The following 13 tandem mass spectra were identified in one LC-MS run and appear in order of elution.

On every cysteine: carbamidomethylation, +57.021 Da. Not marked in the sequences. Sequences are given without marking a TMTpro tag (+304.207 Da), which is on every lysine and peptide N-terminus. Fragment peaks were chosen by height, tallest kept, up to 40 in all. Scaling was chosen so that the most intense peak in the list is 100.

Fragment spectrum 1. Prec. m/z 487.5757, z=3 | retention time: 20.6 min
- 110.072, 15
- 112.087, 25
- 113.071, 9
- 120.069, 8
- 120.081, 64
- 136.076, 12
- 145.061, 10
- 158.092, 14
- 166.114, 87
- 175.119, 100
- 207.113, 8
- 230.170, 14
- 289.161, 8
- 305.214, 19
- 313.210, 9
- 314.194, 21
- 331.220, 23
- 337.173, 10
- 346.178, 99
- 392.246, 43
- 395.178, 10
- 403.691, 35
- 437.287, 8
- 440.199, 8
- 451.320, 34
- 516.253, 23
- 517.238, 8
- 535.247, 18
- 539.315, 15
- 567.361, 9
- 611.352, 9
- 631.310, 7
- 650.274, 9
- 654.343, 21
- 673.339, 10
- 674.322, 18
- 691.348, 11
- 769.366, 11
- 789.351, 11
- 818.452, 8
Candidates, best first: {"SFDDGTSDRR selected as M+1": "99%"}
Share of listed intensity explained: 77%
Fragment ions: 112.09 imm. R-NH3; 120.08 imm. F; 158.09 y1-NH3; 166.11 y2++; 175.12 y1; 305.21 intact tag; 313.21 y2-H2O; 314.19 y2-NH3; 331.22 y2; 337.17 y6-H2O++; 346.18 y6++; 392.25 b1; 395.18 y7-NH3++; 403.69 y7++; 516.25 y4-NH3; 539.32 b2; 654.34 b3; 673.34 y6-H2O; 674.32 y6-NH3; 691.35 y6; 769.37 b4; 789.35 y7-NH3

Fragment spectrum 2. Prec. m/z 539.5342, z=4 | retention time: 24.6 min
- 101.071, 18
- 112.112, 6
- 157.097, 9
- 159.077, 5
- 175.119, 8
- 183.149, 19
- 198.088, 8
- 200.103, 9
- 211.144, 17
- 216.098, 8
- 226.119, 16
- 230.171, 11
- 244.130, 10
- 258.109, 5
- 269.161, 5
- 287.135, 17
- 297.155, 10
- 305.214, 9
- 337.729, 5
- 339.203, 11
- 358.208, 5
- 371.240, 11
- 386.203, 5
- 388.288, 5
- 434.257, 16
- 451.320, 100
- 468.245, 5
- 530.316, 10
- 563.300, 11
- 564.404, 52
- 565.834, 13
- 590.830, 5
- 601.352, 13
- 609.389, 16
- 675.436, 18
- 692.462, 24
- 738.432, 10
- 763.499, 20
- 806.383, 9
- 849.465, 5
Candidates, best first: {"EEQDM(ox)AAVESHKR selected as M+1": "90%"}
Share of listed intensity explained: 19%
Fragment ions: 101.07 imm. Q; 175.12 y1; 305.21 intact tag; 434.26 b1; 530.32 y6++; 563.30 b2; 565.83 y7++; 601.35 y8++; 806.38 b4

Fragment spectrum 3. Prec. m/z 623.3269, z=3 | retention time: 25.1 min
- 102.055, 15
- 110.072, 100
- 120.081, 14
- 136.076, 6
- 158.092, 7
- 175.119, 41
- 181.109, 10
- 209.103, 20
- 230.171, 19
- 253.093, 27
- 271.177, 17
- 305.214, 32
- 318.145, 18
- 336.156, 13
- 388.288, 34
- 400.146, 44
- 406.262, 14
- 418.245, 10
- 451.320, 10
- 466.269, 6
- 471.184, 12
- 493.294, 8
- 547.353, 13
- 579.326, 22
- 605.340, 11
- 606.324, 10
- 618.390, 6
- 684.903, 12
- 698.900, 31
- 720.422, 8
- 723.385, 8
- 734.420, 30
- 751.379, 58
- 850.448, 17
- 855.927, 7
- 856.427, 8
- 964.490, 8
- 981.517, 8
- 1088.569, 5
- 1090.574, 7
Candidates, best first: {"TSEEVNKAHDE selected as M+1": "99%"}
Share of listed intensity explained: 61%
Fragment ions: 102.06 imm. E; 110.07 imm. H; 181.11 AH-CO internal; 209.10 AH internal; 253.09 HD internal; 305.21 intact tag; 400.15 y3; 406.26 b1; 471.18 y4; 493.29 b2; 547.35 NK internal; 618.39 NKA internal; 698.90 b7++; 723.39 a4; 734.42 b8++; 751.38 b4; 850.45 b5; 964.49 b6

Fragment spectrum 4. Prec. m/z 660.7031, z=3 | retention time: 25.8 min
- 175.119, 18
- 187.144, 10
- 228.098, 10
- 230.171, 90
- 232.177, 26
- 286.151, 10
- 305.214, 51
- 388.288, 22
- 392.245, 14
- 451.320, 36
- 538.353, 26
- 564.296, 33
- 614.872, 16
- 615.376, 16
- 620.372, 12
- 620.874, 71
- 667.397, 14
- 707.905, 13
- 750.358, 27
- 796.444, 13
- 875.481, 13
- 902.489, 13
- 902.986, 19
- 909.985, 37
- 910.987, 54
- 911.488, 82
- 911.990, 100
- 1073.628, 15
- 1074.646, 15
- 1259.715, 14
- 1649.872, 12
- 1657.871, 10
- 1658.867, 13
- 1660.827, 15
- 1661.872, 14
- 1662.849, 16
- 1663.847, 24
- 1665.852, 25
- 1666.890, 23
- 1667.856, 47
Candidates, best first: {"SGDADKEESK selected as M+2": "99%"}
Share of listed intensity explained: 24%
Fragment ions: 305.21 intact tag; 392.25 b1; 451.32 y1; 538.35 y2; 564.30 b3; 614.87 y5++; 615.38 y5++ iso1; 667.40 y3; 707.91 y7++; 750.36 b5; 796.44 y4

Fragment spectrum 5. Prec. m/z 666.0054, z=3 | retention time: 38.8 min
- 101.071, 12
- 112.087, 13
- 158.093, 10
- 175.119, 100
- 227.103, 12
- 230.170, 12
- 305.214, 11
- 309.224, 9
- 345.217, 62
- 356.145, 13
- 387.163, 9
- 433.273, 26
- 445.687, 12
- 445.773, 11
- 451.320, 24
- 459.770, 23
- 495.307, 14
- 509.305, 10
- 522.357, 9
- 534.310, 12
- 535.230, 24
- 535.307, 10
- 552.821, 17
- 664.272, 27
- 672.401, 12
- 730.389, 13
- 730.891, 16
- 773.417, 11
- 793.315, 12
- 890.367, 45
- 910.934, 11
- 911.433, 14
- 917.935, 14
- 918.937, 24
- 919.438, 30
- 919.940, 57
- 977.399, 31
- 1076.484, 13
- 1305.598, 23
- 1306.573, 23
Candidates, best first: {"RIDTQVSPEEMNDR selected as M+2": "99%"}
Share of listed intensity explained: 58%
Fragment ions: 101.07 imm. Q; 112.09 imm. R-NH3; 158.09 y1-NH3; 175.12 y1; 227.10 PE internal; 305.21 intact tag; 345.22 b3++; 356.15 PEE internal; 387.16 y3-NH3; 445.69 y7++; 459.77 b5++; 509.31 b6++; 535.23 y4; 552.82 b7++; 664.27 y5; 672.40 b3-NH3; 730.39 b10++; 730.89 b10++ iso1; 793.32 y6; 890.37 y7; 977.40 y8

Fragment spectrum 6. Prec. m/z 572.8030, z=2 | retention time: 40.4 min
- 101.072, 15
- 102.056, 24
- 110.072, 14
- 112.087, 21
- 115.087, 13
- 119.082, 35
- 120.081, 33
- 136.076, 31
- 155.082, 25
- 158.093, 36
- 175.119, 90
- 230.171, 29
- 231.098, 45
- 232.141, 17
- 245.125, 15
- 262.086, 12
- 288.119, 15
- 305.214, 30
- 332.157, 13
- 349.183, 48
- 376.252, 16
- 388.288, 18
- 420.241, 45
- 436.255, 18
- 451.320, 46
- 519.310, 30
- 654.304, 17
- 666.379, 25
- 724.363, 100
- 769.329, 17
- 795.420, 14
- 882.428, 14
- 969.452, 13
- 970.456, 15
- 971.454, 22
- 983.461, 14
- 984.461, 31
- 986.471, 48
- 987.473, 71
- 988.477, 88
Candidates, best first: {"DVFESSR selected as M+1": "95%"}
Share of listed intensity explained: 43%
Fragment ions: 102.06 imm. E; 112.09 imm. R-NH3; 120.08 imm. F; 158.09 y1-NH3; 175.12 y1; 245.13 y2-NH3; 305.21 intact tag; 332.16 y3-NH3; 349.18 y3; 420.24 b1; 519.31 b2; 666.38 b3; 724.36 y6; 795.42 b4

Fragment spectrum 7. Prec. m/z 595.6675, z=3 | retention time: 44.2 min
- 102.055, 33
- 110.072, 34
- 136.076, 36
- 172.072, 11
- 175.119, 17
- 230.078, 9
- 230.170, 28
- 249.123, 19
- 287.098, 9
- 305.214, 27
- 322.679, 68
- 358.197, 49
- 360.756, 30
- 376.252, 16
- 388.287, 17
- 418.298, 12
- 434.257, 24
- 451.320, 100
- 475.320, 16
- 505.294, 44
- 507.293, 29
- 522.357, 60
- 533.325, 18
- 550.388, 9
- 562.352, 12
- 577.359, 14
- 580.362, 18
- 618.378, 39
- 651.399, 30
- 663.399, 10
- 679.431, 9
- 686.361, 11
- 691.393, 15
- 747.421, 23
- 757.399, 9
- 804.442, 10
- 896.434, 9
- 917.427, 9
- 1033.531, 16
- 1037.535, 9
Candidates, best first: {"EALEGNDVEAK selected as M+2": "95%"}
Share of listed intensity explained: 42%
Fragment ions: 102.06 imm. E; 287.10 GND internal; 305.21 intact tag; 434.26 b1; 451.32 y1; 505.29 b2; 522.36 y2; 618.38 b3; 651.40 y3; 747.42 b4; 804.44 b5

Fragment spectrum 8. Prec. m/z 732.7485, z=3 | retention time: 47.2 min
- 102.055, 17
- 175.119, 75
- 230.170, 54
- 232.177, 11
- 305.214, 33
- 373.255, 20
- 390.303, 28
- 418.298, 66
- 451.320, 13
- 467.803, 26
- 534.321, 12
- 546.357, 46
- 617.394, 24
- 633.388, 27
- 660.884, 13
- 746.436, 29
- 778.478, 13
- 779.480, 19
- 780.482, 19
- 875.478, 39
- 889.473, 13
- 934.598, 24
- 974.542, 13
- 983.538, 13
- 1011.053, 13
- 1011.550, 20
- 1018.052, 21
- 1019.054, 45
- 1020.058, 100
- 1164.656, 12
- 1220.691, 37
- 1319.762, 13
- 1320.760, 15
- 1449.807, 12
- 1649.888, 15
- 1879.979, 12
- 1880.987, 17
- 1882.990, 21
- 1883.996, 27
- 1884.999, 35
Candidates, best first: {"LQAEEVGGGDKEVVR selected as M+2": "99%"}
Share of listed intensity explained: 47%
Fragment ions: 102.06 imm. E; 175.12 y1; 305.21 intact tag; 373.26 y3; 390.30 a1; 418.30 b1; 467.80 y5++; 546.36 b2; 617.39 b3; 746.44 b4; 875.48 b5; 934.60 y5; 974.54 b6; 1220.69 y9; 1319.76 y10; 1320.76 y10 iso1

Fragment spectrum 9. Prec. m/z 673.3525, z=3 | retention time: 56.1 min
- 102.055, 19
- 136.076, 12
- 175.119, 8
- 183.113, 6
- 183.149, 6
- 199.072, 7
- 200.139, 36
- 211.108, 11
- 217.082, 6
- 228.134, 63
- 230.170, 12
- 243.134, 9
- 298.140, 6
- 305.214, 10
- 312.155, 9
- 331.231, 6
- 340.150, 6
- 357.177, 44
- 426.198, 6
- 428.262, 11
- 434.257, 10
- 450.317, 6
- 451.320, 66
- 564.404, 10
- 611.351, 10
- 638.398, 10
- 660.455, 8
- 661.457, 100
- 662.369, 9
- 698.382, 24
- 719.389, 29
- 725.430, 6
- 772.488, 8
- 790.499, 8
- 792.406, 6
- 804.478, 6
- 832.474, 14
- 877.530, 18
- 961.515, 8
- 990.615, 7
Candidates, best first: {"EIDGLESN(deam)GVSCK selected as M+1": "90%"}
Share of listed intensity explained: 32%
Fragment ions: 102.06 imm. E; 305.21 intact tag; 434.26 b1; 451.32 y1; 611.35 y2; 662.37 b3; 698.38 y3; 719.39 b4; 792.41 y12++; 804.48 a5; 832.47 b5; 961.52 b6

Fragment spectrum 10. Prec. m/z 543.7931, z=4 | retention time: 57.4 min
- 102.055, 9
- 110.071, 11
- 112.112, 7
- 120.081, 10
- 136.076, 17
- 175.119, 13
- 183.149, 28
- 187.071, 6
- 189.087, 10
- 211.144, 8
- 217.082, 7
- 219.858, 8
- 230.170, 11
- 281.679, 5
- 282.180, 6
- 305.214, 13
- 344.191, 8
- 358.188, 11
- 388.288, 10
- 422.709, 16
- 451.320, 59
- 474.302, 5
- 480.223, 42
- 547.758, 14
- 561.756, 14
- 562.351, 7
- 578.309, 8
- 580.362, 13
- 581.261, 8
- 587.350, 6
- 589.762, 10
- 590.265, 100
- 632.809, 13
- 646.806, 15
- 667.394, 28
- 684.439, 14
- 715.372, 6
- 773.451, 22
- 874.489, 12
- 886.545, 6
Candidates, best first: {"SEGHEDYGLLVSEK selected as M+1": "99%"}
Share of listed intensity explained: 67%
Fragment ions: 102.06 imm. E; 110.07 imm. H; 136.08 imm. Y; 187.07 EG internal; 189.09 SE-CO internal; 217.08 SE internal; 281.68 y2-H2O++; 282.18 y2-H2O++ iso1; 305.21 intact tag; 358.19 b4++; 422.71 b5++; 451.32 y1; 480.22 b6++; 561.76 b7++; 562.35 y2-H2O; 578.31 b3; 580.36 y2; 581.26 b8-H2O++; 590.27 b8++; 646.81 b9++; 667.39 y3; 715.37 b4

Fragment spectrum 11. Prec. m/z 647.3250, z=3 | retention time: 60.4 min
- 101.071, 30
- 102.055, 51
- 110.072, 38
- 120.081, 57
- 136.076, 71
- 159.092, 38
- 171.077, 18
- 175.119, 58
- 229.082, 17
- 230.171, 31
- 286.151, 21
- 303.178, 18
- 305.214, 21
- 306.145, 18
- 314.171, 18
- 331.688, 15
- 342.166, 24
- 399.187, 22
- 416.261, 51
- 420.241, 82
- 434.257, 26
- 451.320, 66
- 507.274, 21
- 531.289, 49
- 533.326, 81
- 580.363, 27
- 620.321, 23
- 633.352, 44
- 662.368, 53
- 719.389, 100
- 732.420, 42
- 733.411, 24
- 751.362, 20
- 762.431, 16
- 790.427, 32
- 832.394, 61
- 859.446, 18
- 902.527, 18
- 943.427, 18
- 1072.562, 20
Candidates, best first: {"DIEGASTQWDDIQR selected as M+2": "99%"}
Share of listed intensity explained: 55%
Fragment ions: 101.07 imm. Q; 102.06 imm. E; 159.09 imm. W; 175.12 y1; 286.15 y2-NH3; 303.18 y2; 305.21 intact tag; 416.26 y3; 420.24 b1; 531.29 y4; 533.33 b2; 662.37 b3; 719.39 b4; 762.43 a5; 790.43 b5; 832.39 y6; 859.45 b6-H2O; 943.43 y7-NH3

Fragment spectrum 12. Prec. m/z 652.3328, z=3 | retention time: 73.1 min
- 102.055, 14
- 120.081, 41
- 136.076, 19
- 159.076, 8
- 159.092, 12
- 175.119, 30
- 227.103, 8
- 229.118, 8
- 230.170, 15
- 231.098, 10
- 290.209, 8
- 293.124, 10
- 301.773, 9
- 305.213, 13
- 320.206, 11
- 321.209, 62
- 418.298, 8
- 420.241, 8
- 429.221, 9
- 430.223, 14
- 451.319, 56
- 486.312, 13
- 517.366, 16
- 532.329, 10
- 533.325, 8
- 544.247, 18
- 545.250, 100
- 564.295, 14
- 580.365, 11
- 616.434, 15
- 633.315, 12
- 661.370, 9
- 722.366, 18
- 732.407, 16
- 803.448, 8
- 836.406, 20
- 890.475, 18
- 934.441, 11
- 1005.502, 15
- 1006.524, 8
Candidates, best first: {"GSDSANLDSAAEIMIR selected as M+1": "99%"}
Share of listed intensity explained: 28%
Fragment ions: 102.06 imm. E; 175.12 y1; 305.21 intact tag; 532.33 y4; 564.30 b3; 633.32 b4-H2O; 661.37 y5; 722.37 b5; 732.41 y6; 803.45 y7; 836.41 b6; 890.48 y8; 1005.50 y9

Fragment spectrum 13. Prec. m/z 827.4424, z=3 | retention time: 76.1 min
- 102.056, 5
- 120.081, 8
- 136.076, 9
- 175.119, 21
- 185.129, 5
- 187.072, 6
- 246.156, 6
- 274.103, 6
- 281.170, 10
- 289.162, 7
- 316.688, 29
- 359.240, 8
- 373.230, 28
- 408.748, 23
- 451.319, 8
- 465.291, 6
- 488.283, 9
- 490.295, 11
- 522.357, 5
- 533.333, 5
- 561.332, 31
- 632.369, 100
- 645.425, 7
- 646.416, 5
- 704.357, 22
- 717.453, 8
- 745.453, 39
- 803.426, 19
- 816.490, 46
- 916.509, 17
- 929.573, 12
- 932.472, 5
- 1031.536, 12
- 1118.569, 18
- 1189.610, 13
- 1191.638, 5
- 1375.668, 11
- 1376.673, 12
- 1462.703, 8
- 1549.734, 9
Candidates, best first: {"GQAAIALSSGEASDIVSEELAR selected as M+2": "99%"}
Share of listed intensity explained: 75%
Fragment ions: 102.06 imm. E; 175.12 y1; 185.13 AI internal; 187.07 GE internal; 246.16 y2; 274.10 SGE internal; 359.24 y3; 488.28 y4; 490.30 b2; 533.33 a3; 561.33 b3; 632.37 b4; 704.36 y6; 717.45 a5; 745.45 b5; 803.43 y7; 816.49 b6; 916.51 y8; 929.57 b7; 1031.54 y9; 1118.57 y10; 1189.61 y11; 1375.67 y13; 1376.67 y13 iso1; 1462.70 y14; 1549.73 y15

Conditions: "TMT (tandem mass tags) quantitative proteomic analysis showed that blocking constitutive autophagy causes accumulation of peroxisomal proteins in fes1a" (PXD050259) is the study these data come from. The sample originates from Arabidopsis thaliana. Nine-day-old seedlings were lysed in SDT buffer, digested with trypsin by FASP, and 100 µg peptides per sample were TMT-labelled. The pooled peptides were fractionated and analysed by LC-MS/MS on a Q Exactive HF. Conditions of this sample: material: seedlings; medium: MS solid medium. The proteins were cleaved with trypsin. Mass spectrometer: Q Exactive HF. Fragmentation method: HCD.